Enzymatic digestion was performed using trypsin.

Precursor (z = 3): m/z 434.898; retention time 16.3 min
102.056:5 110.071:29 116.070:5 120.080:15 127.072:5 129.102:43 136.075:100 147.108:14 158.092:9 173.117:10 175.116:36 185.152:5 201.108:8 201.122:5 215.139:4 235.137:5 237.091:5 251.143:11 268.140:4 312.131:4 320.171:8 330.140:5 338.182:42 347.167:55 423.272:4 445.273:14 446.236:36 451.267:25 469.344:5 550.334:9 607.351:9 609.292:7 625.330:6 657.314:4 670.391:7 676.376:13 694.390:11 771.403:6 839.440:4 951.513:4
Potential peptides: {"SIHIVGSYVGN(deam)R": "almost certain, 98%"}
Modifications: deamidation on N11
Chemical formula: C57H91N17O18
Intensity explained: 68%
Bond coverage: 9 of 11
Neutral mass: 1301.672 Da
Assignments: immonium H at 110.07, immonium Y at 136.08, y1-17 at 158.09, y1 at 175.12, b2 at 201.12, b3-18 at 320.17, y3-17 at 330.14, b3 at 338.18, y3 at 347.17, a4 at 423.27, y4 at 446.24, b4 at 451.27, b5 at 550.33, b6 at 607.35, y5 at 609.29, b7-18 at 676.38, b7 at 694.39, b8-18 at 839.44